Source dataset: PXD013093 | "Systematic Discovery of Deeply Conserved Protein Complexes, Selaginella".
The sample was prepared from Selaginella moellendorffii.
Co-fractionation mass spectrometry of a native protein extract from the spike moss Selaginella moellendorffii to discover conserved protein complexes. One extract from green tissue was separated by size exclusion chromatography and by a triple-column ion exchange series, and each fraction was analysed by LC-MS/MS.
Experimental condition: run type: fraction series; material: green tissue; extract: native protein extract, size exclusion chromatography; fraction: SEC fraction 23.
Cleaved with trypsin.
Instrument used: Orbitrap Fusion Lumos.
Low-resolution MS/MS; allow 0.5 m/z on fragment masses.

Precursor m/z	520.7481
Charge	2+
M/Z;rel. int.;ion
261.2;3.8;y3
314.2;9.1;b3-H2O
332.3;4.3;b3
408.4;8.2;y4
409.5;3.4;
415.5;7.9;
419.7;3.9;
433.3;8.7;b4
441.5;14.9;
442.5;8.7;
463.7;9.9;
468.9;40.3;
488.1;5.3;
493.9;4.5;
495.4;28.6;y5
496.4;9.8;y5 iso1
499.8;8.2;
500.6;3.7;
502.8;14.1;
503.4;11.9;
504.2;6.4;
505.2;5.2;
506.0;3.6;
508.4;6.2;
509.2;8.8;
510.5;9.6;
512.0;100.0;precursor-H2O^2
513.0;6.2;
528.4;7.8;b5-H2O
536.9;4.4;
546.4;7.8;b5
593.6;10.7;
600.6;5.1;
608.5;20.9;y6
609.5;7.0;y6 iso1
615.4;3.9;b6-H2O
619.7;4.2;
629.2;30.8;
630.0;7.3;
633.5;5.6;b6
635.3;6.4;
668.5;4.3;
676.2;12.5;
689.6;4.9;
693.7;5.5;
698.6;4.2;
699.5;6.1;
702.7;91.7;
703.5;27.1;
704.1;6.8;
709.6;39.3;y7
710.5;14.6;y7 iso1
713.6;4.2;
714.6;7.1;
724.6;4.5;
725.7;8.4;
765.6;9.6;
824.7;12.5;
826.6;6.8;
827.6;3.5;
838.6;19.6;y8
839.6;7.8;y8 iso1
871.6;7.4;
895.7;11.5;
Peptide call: DSETLSFGGK
Conf.: 0.99
Elemental formula: C44H69N11O18
Calculated monoisotopic mass: 1039.4822 Da
Matched intensity: 38%
Residues the ladder does not order: D1-S2, G8-K10